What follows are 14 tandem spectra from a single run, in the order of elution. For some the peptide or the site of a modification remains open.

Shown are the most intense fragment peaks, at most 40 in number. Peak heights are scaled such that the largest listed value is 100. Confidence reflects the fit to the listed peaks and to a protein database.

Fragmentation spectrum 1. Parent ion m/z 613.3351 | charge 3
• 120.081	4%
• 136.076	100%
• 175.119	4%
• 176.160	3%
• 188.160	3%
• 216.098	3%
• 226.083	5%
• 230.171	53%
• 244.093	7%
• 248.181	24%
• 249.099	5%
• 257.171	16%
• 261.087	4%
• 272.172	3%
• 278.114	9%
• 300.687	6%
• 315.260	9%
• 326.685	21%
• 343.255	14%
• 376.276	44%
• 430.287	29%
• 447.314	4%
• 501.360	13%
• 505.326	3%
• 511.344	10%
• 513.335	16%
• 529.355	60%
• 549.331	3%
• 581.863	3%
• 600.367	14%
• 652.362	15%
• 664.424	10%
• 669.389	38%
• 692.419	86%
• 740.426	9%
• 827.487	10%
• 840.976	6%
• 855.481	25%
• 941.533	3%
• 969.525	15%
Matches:
1) [+229.1629]-ISVYYNEAS[-18.0106]SHK[+229.1629] [90%]
Peak labels:
136.076,Imm-Y
692.419,b4
529.355,b3
230.171,intact tag
376.276,y1
669.389,y4
430.287,b2
855.481,b5
326.685,y4-17^2
257.171,y2^2
513.335,y2
652.362,y4-17
969.525,b6
343.255,b1
600.367,y3
501.360,a3
664.424,a4
827.487,a5
511.344,b3-18
278.114,int(YN)
740.426,y5
315.260,a1
244.093,int(NE)
300.687,y3^2
226.083,int(NE-18)
941.533,a6
216.098,int(NE-28)

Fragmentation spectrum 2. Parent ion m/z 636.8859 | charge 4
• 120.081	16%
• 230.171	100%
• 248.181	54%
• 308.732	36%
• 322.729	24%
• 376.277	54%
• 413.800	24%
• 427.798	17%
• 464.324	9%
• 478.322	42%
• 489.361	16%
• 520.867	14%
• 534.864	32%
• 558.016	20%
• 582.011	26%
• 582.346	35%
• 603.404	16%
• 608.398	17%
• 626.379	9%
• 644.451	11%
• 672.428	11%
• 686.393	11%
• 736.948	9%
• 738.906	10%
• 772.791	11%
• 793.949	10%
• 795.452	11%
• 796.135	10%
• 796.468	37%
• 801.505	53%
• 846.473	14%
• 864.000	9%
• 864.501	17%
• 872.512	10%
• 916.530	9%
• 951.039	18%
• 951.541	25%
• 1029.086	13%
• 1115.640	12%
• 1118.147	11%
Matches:
1) [+229.1629]-GK[+229.1629]PITIFQERDPTNIK[+229.1629] [99%]
Peak labels:
230.171,intact tag
376.277,y1
801.505,y5
478.322,b5^2
582.346,b11^3 13C
534.864,b6^2
582.011,b11^3
951.541,y14^2 13C
322.729,b2^2
951.039,y14^2
608.398,b7^2
427.798,b4^2
864.501,b11-17^2 13C
120.081,Imm-F
489.361,y2
603.404,y3
672.428,b8^2
644.451,b2
795.452,y11^2
738.906,y10^2
872.512,b11^2
736.948,b9^2
916.530,y6
864.000,b11-17^2

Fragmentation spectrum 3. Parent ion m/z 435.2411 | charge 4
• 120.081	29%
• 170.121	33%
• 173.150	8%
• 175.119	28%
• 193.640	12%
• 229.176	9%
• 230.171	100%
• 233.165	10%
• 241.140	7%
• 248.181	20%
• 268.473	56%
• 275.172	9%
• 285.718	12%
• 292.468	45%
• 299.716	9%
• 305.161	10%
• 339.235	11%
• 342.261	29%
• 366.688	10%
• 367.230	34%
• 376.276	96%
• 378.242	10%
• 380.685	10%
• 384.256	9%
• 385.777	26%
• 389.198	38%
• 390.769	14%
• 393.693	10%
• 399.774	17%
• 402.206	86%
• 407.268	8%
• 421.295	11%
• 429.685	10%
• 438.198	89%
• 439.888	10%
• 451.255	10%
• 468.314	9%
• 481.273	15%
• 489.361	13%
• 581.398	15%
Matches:
1) [+229.1629]-HNLQDFINIK[+229.1629] with a calcium ion in place of two protons (+37.947 Da) (unlocalised) [90%]
Peak labels:
230.171,intact tag
376.276,y1
438.198,b5^2
367.230,b1
120.081,Imm-F
481.273,b2
489.361,y2
339.235,a1
429.685,b5-17^2
241.140,b2^2

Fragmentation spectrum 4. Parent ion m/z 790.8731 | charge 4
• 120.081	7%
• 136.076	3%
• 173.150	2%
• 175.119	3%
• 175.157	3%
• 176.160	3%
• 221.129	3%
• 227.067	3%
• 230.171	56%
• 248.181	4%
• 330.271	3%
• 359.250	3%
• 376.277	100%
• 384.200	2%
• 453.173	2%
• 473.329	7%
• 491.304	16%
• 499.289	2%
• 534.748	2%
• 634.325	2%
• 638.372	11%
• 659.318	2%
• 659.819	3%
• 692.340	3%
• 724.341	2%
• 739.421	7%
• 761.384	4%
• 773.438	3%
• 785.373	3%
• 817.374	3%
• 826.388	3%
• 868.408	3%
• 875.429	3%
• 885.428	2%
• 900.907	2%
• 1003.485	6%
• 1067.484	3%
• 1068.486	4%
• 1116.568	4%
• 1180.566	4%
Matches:
1) [+229.1629]-M[+15.9949]WFDNQIHEADTTEDQSGATFDK[+229.1629] [80%]
2) [+229.1629]-MW[+15.9949]FDNQIHEADTTEDQSGATFDK[+229.1629] [10%]
Peak labels (first sequence):
376.277,y1
230.171,intact tag
491.304,y2
638.372,y3
739.421,y4
120.081,Imm-F
1003.485,b6-64
1180.566,b7
1116.568,b7-64
761.384,b4-64
1068.486,b6 13C
692.340,b3-18
875.429,b5-64
359.250,y1-17
1067.484,b6
659.819,b8^2 13C
453.173,int(HEAD)
499.289,b2-64
659.318,b8^2

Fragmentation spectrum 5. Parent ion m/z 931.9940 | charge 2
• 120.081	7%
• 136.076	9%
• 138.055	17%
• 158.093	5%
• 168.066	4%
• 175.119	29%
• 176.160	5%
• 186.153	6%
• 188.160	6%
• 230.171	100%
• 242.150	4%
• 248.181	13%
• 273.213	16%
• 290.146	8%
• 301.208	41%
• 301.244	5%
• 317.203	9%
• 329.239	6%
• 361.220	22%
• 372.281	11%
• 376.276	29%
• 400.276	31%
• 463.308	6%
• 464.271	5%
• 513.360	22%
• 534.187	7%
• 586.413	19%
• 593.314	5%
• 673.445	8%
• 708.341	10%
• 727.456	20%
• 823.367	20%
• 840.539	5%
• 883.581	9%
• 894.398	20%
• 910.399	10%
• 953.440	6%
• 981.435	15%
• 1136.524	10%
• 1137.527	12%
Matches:
1) [+229.1629]-AVLVDLEP[+15.9949]GTM[+15.9949]DSVR [70%]
Peak labels:
230.171,intact tag
301.208,b1
400.276,b2
175.119,y1
513.360,b3
361.220,y3
727.456,b5
894.398,y8
273.213,a1
1137.527,y10 13C
372.281,a2
1136.524,y10
534.187,int(P[+15.9949]GTM[+15.9949]D)
158.093,y1-17
840.539,b6

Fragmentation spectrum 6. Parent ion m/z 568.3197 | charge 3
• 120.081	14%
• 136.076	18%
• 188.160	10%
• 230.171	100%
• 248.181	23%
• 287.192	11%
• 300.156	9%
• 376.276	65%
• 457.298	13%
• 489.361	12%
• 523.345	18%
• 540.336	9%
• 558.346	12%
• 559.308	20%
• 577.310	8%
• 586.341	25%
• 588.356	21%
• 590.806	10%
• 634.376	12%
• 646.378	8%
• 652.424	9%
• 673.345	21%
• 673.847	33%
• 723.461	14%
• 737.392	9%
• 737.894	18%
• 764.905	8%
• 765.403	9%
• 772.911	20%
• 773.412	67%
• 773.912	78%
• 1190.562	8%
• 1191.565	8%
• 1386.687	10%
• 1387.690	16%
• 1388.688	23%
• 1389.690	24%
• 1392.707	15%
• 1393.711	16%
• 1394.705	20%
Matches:
1) [+229.1629]-GLGEISAATEFK[+229.1629] with a sodium ion in place of a proton (+21.982 Da); the site is not settled [40%]
Peak labels:
230.171,intact tag
376.276,y1
586.341,b4
559.308,y8^2
523.345,y2
120.081,Imm-F
457.298,b3
558.346,a4
287.192,b1

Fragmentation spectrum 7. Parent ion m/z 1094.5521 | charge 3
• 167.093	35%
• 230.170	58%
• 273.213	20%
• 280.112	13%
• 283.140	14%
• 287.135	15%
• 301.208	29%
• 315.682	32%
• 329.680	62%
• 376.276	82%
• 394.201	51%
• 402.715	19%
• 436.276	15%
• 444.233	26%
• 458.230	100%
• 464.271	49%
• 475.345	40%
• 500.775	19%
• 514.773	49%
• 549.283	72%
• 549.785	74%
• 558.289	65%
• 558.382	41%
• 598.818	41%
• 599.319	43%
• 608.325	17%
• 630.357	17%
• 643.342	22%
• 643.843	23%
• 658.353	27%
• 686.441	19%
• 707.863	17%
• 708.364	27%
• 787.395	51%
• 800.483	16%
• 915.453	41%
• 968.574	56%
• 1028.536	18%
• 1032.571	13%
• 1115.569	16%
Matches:
1) [+229.1629]-AYH[+57.0215]EQLSVAEITNAC[+57.0215]FEPANQM[+15.9949]VK[+229.1629] [75%]
2) [+229.1629]-AYH[+57.0215]EQLSVAEITNAC[+57.0215]FEP[+15.9949]ANQMVK[+229.1629] [10%]
Peak labels (first sequence):
458.230,b5^2
376.276,y1
549.785,b7-18^2 13C
549.283,b7-18^2
558.289,b7^2
329.680,b3^2
230.170,intact tag
968.574,y7-64
394.201,b4^2
787.395,b4
514.773,b6^2
464.271,b2
599.319,b8-18^2 13C
558.382,y3-64
915.453,b5
598.818,b8-18^2
475.345,y2
301.208,b1
708.364,b10^2 13C
658.353,b3
643.843,b9^2 13C
643.342,b9^2
273.213,a1
686.441,y4-64
1028.536,b6
630.357,a3
707.863,b10^2
1115.569,b7
800.483,y5-64
436.276,a2
287.135,int(TNA)
283.140,int(PAN)
1032.571,y7

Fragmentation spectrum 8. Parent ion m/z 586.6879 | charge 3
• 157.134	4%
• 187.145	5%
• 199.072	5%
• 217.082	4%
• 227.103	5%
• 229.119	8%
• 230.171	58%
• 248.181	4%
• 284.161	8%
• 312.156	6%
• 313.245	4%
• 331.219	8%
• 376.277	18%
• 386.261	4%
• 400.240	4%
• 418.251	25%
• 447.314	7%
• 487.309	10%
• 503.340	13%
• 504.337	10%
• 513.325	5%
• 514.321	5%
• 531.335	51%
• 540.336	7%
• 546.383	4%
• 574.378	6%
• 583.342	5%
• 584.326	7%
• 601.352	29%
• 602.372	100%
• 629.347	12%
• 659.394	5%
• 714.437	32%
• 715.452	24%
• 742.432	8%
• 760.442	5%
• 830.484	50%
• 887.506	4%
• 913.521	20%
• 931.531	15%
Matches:
1) [+229.1629]-TSIAIDTIIN[-17.0265]QK[+229.1629] [70%]
Peak labels:
602.372,b4
230.171,intact tag
531.335,b3
830.484,b6
714.437,y4
601.352,y3
418.251,b2
715.452,b5
913.521,b7-18
376.277,y1
931.531,b7
503.340,a3
487.309,y2-17
504.337,y2
331.219,b1
229.119,int(ID)
584.326,y3-17
574.378,a4
199.072,int(DT-18)
513.325,b3-18
583.342,y3-18
400.240,b2-18
217.082,int(DT)

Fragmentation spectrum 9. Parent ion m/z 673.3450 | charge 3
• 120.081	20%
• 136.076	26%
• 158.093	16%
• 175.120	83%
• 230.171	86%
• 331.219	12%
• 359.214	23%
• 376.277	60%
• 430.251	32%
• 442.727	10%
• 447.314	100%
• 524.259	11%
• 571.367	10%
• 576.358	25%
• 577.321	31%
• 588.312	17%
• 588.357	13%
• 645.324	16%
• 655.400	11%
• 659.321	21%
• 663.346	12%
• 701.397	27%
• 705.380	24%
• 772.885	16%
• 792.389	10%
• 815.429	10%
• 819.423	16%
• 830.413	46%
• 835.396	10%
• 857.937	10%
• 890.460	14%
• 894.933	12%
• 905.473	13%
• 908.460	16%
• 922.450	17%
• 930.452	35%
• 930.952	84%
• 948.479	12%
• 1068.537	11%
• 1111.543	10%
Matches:
1) [+229.1629]-EAFQNAYLELGGLGER with a sodium ion in place of a proton (+21.982 Da); the site is not settled [90%]
Peak labels:
230.171,intact tag
175.120,y1
830.413,y15^2
430.251,b2
577.321,b3
701.397,y7
136.076,Imm-Y
705.380,b4
359.214,b1
120.081,Imm-F
588.312,y6
819.423,b5
158.093,y1-17
890.460,b6
331.219,a1
948.479,y9-17
1111.543,y10-17
835.396,y8-17

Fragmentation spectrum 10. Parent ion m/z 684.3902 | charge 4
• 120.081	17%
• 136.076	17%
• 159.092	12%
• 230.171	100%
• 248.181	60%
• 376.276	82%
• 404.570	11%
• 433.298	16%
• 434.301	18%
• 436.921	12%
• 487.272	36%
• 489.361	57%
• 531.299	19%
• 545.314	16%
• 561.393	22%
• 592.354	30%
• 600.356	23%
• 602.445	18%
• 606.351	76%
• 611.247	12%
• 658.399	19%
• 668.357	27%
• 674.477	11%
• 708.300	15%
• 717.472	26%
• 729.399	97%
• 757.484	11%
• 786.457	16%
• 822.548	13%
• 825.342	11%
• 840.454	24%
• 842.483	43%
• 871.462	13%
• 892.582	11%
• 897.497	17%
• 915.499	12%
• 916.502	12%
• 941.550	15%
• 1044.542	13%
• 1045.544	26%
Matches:
1) [+229.1629]-ETAHWK[+229.1629]PPPWNDVDILK[+229.1629] as its M+1 isotope [85%]
2) [+229.1629]-ETAHWK[+229.1629]PPPWN[+0.9840]DVDILK[+229.1629] [5%]
Peak labels (first sequence):
230.171,intact tag
376.276,y1
606.351,b6^2
489.361,y2
668.357,b4
717.472,y4
531.299,b3
602.445,y3
436.921,b7^3
159.092,Imm-W
404.570,b6^3

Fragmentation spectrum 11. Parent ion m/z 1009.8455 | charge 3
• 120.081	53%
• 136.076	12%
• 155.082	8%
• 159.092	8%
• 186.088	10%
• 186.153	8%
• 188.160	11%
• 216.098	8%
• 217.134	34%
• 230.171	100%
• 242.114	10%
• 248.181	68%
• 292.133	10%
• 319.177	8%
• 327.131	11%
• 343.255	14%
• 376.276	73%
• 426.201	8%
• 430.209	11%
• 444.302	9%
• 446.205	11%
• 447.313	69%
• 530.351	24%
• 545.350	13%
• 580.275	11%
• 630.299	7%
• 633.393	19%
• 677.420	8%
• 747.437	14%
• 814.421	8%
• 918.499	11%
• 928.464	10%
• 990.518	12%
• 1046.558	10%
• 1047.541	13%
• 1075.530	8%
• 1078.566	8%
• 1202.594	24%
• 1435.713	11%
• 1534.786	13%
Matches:
1) SGPFGQIFRPDNFVFGQSGAGNNWAK[+229.1629] [90%]
Peak labels:
230.171,intact tag
376.276,y1
447.313,y2
120.081,Imm-F
1202.594,b11
633.393,y3
747.437,y4
990.518,b9
430.209,int(PFGQ)
327.131,int(PDN)
918.499,y6
446.205,b5
242.114,b3
186.088,int(GQ)
1046.558,y8
216.098,int(QS)
155.082,int(GP)
159.092,Imm-W

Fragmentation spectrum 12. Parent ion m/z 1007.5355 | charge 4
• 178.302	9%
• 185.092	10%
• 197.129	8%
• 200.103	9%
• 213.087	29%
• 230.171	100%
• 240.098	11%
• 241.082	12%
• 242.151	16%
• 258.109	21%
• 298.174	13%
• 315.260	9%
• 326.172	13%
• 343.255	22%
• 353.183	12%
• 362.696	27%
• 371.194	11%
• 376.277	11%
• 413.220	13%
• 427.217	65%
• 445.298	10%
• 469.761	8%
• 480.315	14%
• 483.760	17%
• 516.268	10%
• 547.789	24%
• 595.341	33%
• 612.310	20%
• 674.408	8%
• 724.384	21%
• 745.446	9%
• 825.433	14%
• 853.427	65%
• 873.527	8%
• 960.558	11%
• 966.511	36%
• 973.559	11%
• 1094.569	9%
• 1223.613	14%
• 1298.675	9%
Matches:
1) [+229.1629]-LHDEEIQELQAQIQEQHVQIDVDVSK[+229.1629]PDLTA [90%]
Peak labels:
230.171,intact tag
853.427,b5
427.217,b5^2
966.511,b6
595.341,b3
213.087,int(PD)
362.696,b4^2
547.789,b7^2
343.255,b1
258.109,int(QE)
724.384,b4
612.310,b8^2
483.760,b6^2
242.151,int(IQ)
480.315,b2
825.433,a5
1223.613,b8
326.172,int(PDL)
298.174,b3^2
353.183,int(EIQ-18)
240.098,int(QE-18)
960.558,y7
371.194,int(EIQ)
516.268,y5
445.298,int(SK[+229.1629])
185.092,int(PD-28)
1094.569,b7
200.103,int(QA)
315.260,a1
873.527,y6

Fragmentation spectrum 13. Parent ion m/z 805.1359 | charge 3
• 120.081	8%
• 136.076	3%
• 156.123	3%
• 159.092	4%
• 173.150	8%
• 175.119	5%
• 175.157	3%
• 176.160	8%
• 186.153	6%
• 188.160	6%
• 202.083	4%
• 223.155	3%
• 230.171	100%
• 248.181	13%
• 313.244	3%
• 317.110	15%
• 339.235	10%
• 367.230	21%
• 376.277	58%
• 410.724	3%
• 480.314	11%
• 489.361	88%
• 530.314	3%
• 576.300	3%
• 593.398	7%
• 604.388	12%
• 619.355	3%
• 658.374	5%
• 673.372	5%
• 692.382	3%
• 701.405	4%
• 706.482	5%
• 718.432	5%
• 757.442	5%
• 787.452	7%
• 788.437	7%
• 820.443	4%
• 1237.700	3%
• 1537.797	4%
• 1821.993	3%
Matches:
1) [+229.1629]-HILLAVANDEELNQLLK[+229.1629] and a sodium ion in place of a proton (+21.982 Da), position not fixed by the fragments [90%]
Peak labels:
230.171,intact tag
489.361,y2
376.277,y1
367.230,b1
480.314,b2
339.235,a1
593.398,b3
706.482,b4
1537.797,y11
619.355,y8^2
1237.700,y8

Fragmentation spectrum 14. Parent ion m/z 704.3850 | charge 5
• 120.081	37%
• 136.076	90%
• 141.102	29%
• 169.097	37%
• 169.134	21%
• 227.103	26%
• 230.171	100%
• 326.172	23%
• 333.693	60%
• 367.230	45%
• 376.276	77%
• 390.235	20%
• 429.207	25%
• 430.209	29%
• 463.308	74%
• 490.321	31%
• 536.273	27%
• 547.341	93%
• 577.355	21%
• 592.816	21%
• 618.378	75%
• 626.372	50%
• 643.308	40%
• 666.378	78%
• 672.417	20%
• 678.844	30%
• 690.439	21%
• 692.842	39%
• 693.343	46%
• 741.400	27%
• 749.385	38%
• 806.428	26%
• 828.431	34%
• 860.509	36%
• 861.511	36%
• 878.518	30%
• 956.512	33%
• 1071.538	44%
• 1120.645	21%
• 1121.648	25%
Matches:
1) [+229.1629]-HIADLAGNPEVILPVPAFNVINGGSHAGNK[+229.1629] with a potassium ion in place of a proton (+37.956 Da) (unlocalised) [40%]
Peak labels:
230.171,intact tag
547.341,y3
666.378,b4
376.276,y1
618.378,y4
333.693,b4^2
693.343,b11^2 13C
367.230,b1
643.308,b10^2
692.842,b11^2
749.385,b12^2
120.081,Imm-F
169.097,int(PA)
956.512,y8
490.321,y2
141.102,int(PA-28)
430.209,int(PAFN)
390.235,b5^2

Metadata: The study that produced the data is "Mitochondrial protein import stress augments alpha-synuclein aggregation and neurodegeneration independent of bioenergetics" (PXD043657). The material is from Mus musculus. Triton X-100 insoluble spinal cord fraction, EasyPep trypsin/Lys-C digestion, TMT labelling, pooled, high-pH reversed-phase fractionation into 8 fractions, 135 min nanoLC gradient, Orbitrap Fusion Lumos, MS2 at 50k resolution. Conditions of this sample: material: spinal cord, Triton X-100 insoluble fraction; extract: 0.5% Triton X-100 insoluble fraction. The digestion used trypsin. For these measurements the instrument was Orbitrap Fusion Lumos.